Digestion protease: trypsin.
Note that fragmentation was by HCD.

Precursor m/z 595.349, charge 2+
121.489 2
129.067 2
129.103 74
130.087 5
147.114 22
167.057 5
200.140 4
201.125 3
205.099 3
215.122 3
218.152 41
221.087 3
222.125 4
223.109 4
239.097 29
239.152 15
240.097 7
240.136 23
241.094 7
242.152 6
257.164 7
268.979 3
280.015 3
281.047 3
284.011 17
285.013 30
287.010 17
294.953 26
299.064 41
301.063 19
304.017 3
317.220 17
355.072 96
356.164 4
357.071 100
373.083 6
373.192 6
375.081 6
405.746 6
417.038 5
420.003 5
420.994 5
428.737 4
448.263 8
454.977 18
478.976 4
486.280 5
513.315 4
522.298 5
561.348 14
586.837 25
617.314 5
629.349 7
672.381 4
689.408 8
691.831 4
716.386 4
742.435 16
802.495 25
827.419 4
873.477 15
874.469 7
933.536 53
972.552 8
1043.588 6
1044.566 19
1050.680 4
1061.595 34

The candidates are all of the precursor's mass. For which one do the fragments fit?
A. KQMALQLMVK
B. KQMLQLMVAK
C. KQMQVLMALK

Candidate B. Matched b and y fragment ions: 7 for A, 16 for B and 7 for C.

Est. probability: 99%
Peak labels: 129.103: y1-H2O, 933.536: y8, 218.152: y2, 1061.595: y9, 802.495: y7, 586.837: p-NH3 2+, 240.136: b2-NH3, 147.114: y1, 1044.566: y9-NH3, 317.220: y3, 742.435: b6, 239.152: b2-H2O, 873.477: b7, 561.348: y5, 448.263: y4, 689.408: y6, 972.552: b8, 629.349: b5, 257.164: b2, 373.192: int. QML, 1043.588: b9, 522.298: b9 2+, 486.280: int. MLQL, 130.087: y1-NH3, 672.381: y6-NH3, 200.140: y2-H2O, 201.125: y2-NH3